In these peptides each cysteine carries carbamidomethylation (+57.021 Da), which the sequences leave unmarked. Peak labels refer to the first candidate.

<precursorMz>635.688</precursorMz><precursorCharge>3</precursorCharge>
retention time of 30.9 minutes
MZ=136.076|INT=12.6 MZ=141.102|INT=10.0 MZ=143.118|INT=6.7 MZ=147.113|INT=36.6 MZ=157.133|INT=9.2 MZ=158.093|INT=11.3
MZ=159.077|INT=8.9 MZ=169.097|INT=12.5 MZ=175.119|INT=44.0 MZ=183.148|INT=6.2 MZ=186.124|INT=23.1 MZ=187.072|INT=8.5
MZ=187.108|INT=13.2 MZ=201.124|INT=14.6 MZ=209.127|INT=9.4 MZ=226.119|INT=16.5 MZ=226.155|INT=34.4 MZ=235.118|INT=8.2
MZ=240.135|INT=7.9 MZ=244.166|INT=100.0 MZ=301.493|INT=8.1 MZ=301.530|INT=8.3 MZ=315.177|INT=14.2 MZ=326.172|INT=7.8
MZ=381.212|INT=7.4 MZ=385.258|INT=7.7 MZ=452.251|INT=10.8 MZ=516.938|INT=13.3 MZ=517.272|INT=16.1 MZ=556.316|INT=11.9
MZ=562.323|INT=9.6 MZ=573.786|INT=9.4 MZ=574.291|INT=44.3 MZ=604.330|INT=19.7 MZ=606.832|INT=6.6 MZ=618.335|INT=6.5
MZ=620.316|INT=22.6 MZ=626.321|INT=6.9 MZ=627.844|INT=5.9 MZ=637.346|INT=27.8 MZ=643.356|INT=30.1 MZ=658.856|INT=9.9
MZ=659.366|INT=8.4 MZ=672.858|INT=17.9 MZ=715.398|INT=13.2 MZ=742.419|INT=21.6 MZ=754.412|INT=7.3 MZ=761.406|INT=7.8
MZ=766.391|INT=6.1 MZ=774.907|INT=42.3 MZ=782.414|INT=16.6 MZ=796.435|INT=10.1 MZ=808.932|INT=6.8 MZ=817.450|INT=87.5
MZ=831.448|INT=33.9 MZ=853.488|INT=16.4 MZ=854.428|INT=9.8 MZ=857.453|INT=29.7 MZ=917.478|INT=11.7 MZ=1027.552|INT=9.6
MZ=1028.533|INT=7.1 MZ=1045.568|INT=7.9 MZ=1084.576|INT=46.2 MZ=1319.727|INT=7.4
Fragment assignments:
ion	m/z
y(1)	147.113
b(3)++	158.093
b(2)	159.077
y(2)-H2O	226.155
y(2)	244.166
b(3)	315.177
y(10)++	562.323
b(11)++	604.330
y(11)-NH3++	618.335
b(12)++	672.858
b(14)-NH3++	766.391
b(14)++	774.907
b(7)	782.414
b(15)++	831.448
First choice: GTRPLQETRPAHFGLPK
Match probability: 0.99
Modifications: none
Matched intensity: 32%
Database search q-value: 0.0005
Precursor neutral mass: 1904.042 Da
Looks chimeric with: GKGGIDVSGPLNR/2 at m/z 635.35, with y(1) 175.119, b(2) 186.124, y(6) 643.356, y(7) 742.419, y(8) 857.453, y(10) 1027.552, y(11) 1084.576

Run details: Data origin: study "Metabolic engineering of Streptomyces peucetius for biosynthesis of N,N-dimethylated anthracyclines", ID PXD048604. The sample was obtained from Streptomyces peucetius subsp. caesius. Proteins were subjected to digestion with trypsin. Mass spectrometer Q Exactive HF, fragmentation HCD.